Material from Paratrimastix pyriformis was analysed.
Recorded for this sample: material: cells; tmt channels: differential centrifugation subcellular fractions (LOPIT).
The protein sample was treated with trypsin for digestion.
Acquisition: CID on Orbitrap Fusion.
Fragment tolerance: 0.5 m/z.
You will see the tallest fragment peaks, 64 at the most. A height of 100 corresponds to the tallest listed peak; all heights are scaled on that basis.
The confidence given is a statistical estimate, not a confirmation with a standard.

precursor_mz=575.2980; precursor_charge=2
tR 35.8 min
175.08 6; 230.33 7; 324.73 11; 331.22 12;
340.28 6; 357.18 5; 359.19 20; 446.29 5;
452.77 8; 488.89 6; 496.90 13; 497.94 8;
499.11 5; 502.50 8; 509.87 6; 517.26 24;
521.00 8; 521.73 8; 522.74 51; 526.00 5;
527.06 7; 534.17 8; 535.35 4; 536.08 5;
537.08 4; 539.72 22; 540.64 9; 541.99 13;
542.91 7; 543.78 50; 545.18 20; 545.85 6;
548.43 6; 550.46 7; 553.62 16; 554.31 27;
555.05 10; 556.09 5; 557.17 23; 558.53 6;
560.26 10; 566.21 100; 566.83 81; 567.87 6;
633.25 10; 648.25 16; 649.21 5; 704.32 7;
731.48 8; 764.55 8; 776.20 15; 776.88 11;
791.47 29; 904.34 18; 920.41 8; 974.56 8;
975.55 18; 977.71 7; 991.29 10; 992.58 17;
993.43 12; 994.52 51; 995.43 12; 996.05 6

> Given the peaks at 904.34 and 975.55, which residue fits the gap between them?
The distance between the peaks is 71.21, which fits the residue mass of alanine (A), 71.04.

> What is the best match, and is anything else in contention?
(tmt)-ESAMQQAR (0.99)

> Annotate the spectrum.
  175.08 y1
  331.22 a1
  357.18 y3-NH3
  359.19 b1
  446.29 b2
  517.26 b3
  566.21 parent-H2O 2+
  633.25 y5
  648.25 b4
  649.21 b4 isotope
  704.32 y6
  776.20 b5
  791.47 y7
  904.34 b6
  975.55 b7

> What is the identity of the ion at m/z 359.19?
m/z: 359.19 | Ion: b1 | Description: the first residue (E), charge 1+

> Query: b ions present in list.
b1, b2, b3, b4, b5, b6 and b7.

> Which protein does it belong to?
Ubiquitin thioesterase OTU1 (PAPYR_8426, A0ABQ8UAQ2), residues 960 to 967.

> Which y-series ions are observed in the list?
y1, y5, y6 and y7.